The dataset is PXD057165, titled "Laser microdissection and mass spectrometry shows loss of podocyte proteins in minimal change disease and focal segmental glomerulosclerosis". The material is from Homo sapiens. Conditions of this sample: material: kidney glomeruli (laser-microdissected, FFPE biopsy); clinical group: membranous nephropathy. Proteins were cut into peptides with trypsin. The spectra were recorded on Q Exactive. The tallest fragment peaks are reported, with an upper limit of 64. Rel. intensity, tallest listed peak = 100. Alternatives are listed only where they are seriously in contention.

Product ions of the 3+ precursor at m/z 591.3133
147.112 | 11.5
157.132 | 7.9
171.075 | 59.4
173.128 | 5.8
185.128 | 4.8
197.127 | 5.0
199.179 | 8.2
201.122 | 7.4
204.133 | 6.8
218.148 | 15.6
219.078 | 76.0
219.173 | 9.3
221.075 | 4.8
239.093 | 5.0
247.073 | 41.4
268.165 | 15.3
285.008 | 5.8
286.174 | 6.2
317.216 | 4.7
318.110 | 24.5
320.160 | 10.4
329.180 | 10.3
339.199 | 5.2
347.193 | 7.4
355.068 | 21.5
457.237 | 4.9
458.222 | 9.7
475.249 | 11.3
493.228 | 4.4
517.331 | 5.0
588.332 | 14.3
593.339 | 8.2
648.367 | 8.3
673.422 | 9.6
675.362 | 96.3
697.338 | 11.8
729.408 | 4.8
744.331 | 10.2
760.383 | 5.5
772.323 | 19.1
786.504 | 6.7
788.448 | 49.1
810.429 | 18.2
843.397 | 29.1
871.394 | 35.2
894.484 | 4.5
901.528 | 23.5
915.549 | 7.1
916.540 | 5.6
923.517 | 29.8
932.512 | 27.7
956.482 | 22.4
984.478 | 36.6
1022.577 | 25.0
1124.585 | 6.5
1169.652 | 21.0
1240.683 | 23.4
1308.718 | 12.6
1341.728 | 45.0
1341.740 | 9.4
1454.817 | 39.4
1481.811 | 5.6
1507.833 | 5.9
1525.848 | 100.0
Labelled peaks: none
Proposed sequence: none found
Precursor neutral mass: 1770.918 Da